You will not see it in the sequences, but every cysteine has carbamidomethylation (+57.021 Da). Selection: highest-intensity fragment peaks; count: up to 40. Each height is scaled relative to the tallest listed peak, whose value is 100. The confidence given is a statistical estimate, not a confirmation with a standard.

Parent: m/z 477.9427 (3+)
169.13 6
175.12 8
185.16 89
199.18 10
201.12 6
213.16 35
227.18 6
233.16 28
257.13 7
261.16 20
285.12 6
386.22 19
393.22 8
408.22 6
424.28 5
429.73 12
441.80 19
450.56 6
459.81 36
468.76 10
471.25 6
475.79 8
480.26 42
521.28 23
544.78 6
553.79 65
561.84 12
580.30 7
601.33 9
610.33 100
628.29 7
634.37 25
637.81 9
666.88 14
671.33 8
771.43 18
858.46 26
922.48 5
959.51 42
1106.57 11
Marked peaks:
  175.12 y1 +R
  393.22 y3 +AF
  521.28 y4 +Q
  634.37 y5 +L
  771.43 y6 +H
  386.22 y6(2+)
  858.46 y7 +S
  429.73 y7(2+)
  959.51 y8 +T
  480.26 y8(2+)
  1106.57 y9 +F
  553.79 y9(2+)
  610.33 y10(2+) +L
  666.88 y11(2+) +I
  213.16 b2 +VI
  471.25 y8-H2O(2+)
  544.78 y9-H2O(2+)
  601.33 y10-H2O(2+)
  185.16 a2
  199.18 int(IL-CO)
  227.18 int(IL)
  233.16 int(LF-CO)
  261.16 int(LF)
Assignment: VILFTSHLQAFR
Posterior probability: 99%
Competing matches: none found
Formula: C68H106N18O16; Monoisotopic mass: 1430.8034 Da; Mass error: +2.0 ppm; Intensity explained: 79%; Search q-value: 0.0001; Neutral mass: 1430.806 Da; Order not shown by the fragments: A10-F11

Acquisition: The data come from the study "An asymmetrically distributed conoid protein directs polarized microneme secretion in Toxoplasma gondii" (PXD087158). Organism of origin: Toxoplasma gondii ME49. Proximity-labelling proteomics in Toxoplasma gondii to map protein neighbourhoods of the inner conoid. CF5-TurboID samples were compared with cytosolic TurboID controls, and N- and C-terminal ICAT TurboID fusions were compared with matching controls, with two to three biological replicates each. Recorded for this sample: extract: streptavidin enrichment of biotinylated proteins, in-gel tryptic digest. The digest was prepared with trypsin.